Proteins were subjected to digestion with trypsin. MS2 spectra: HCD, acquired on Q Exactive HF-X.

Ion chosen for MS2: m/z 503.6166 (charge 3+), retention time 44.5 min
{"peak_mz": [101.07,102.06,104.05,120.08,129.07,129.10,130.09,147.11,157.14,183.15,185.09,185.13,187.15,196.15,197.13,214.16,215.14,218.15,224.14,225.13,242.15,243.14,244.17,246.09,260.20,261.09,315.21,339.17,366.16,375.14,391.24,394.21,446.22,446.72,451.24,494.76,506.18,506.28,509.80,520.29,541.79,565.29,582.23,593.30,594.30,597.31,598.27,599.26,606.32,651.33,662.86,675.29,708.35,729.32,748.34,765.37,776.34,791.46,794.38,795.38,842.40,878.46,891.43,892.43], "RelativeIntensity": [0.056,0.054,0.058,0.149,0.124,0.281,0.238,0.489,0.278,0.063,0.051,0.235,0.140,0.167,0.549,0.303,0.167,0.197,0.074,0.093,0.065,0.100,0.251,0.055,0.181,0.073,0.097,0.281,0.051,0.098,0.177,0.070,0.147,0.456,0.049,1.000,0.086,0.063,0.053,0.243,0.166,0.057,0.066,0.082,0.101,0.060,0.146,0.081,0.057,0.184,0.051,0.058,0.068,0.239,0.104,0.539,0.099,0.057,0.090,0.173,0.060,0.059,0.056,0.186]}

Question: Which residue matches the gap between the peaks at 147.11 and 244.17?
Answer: The gap equals 97.06 and corresponds to proline (P), which has a residue mass of 97.05.

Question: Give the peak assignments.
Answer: {"147.11": "y1 +K", "244.17": "y2 +P", "315.21": "y3 +A", "506.28": "y9^2", "541.79": "y10^2 +A", "606.32": "y11^2 +E", "662.86": "y12^2 +L", "185.13": "b2 +LA", "129.10": "y1-18", "130.09": "y1-17", "509.80": "y10-64^2", "597.31": "y11-18^2", "157.14": "a2", "102.06": "imm(E)", "104.05": "imm(M)"}

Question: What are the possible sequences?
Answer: LALEAGEM(ox)HLLAPK
Est. probability: 99%
Other possibilities: none